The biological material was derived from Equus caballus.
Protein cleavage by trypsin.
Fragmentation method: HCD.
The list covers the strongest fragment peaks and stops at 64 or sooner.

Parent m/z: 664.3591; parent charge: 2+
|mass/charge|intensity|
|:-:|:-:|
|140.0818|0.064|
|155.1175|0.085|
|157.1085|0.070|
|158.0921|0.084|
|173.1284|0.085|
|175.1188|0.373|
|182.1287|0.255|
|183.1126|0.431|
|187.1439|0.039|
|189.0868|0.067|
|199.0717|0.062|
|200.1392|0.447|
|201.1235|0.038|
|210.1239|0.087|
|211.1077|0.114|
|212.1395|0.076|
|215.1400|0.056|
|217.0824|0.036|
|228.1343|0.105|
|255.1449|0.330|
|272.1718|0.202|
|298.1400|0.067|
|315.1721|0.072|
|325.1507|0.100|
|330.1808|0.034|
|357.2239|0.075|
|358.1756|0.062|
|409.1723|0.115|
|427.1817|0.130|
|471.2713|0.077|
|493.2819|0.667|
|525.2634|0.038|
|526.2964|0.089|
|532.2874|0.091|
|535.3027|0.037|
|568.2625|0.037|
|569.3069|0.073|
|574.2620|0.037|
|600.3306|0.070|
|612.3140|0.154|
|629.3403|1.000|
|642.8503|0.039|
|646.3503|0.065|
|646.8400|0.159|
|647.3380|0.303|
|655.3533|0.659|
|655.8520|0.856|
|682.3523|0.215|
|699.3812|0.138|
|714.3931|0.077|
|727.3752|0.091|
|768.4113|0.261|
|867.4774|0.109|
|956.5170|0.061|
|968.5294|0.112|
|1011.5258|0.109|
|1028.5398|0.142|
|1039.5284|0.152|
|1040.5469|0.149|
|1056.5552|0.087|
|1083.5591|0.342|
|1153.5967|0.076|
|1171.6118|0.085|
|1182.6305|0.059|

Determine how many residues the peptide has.
The peptide has 11 residues.

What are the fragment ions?
y1+ (175.12), y2+ (272.17), y4+ (532.29), y5+ (629.34), y5++ (315.17), y8++ (493.28), y10++ (600.33), b2+ (228.13), b6+ (699.38), b9+ (1056.56), b10+ (1153.60), y1-H2O+ (157.11), y1-NH3+ (158.09), y2-NH3+ (255.14), y5-NH3+ (612.31), y6-NH3+ (768.41), y7-NH3+ (867.48), y8-NH3+ (968.53), y9-NH3+ (1083.56), y10-NH3+ (1182.63), b2-H2O+ (210.12), b2-NH3+ (211.11), b3-H2O+ (325.15), b4-NH3+ (427.18), b5-H2O+ (525.26), b6-NH3+ (682.35), b9-NH3+ (1039.53), a2+ (200.14), parent-H2O++ (655.35), parent-NH3++ (655.85), int(TV-CO) (173.13), int(TV-H2O) (183.11), int(DT-CO) (189.09), int(DT-H2O) (199.07), int(TV) (201.12), int(DT) (217.08), int(TVR) (357.22), int(PPY) (358.18)

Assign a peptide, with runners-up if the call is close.
QVDTVRPPYPR
Est. probability: 0.99

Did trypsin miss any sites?
No site was missed.

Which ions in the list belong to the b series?
b2, b6, b9 and b10.

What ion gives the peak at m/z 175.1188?
Peak m/z 175.1188 -> y1+: the last residue (R), charge 1+.

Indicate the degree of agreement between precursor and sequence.
m/z calculated: 664.3595. Resulting error: -0.6 ppm.